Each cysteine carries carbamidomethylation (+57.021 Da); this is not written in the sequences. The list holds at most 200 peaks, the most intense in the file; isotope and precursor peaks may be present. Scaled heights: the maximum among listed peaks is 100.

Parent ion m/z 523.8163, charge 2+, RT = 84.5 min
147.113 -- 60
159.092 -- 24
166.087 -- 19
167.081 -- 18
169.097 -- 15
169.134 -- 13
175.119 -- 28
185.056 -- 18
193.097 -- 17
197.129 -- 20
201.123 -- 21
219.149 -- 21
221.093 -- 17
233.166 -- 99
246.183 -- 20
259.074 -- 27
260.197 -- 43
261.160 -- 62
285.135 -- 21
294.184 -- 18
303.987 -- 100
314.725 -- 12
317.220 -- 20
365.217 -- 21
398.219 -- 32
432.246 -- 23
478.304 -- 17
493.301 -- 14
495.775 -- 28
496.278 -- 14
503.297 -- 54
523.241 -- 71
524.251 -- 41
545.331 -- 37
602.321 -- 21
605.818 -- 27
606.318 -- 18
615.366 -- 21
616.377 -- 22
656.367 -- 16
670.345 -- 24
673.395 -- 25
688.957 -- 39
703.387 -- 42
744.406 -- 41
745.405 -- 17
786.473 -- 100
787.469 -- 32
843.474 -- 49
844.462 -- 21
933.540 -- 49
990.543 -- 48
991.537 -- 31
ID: IFLQIGDIK (prob. 99%)
Modifications: none; Theoretical neutral mass: 1045.6172 Da; Intensity explained: 32%; Bonds covered: 7 of 8; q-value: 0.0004; Observed mass: 1045.618 Da; Order not shown by the fragments: G6-D7
Fragment assignments:
m/z 147.113: y(1)+
m/z 260.197: y(2)+
m/z 432.246: y(4)+
m/z 545.331: y(5)+
m/z 673.395: y(6)+
m/z 786.473: y(7)+
m/z 933.540: y(8)+
m/z 261.160: b(2)+
m/z 656.367: y(6)-NH3+
m/z 233.166: a(2)+
m/z 787.469: y(7)+ isotope

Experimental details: In terms of species, the sample is from Bos taurus. Sample details: material: hypothalamic arcuate nucleus. Proteins were cut into peptides with trypsin. These are HCD spectra acquired on Q Exactive HF.